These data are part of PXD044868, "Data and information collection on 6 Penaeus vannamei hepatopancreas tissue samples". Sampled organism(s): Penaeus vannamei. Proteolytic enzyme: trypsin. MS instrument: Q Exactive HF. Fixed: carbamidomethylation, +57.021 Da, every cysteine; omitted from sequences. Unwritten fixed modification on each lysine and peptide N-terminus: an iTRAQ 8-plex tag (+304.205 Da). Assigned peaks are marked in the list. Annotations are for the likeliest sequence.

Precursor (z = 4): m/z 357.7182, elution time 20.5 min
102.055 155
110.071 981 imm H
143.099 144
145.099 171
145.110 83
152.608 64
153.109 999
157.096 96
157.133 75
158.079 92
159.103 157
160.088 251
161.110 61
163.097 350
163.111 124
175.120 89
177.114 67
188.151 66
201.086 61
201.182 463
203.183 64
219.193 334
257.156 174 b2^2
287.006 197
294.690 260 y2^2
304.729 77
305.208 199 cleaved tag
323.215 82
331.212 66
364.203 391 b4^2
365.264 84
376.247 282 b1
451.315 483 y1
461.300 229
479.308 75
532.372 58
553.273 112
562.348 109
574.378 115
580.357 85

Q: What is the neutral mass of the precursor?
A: Using (m/z − 1.00728) × 4, the mass is 1426.844 Da.

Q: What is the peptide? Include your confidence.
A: AHVDIHK (confidence 0.99)